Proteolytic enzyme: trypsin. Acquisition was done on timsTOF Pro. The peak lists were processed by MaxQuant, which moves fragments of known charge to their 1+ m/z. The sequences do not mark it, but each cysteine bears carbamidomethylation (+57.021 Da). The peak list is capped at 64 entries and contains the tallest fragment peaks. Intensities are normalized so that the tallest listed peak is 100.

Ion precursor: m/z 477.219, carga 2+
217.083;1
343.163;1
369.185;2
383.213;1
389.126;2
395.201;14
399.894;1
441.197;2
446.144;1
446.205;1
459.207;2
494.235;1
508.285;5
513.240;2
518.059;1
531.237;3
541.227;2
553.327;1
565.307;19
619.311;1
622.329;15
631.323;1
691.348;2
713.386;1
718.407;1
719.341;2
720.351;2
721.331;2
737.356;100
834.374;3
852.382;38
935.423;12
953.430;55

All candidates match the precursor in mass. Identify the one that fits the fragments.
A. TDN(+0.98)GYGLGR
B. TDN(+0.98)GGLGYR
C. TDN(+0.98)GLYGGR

The answer is TDN(+0.98)GGLGYR, option B. b and y ions that find a matching peak: 7 for A, 10 for B and 7 for C.

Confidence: confident
Peak labels:
217.083  b2
343.163  internal-N(+0.98)GGL
369.185  y7^2+
389.126  b4
395.201  y3
446.144  b5
508.285  y4
541.227  b6-18
565.307  y5
622.329  y6
737.356  y7
834.374  y8-18
852.382  y8
953.430  prec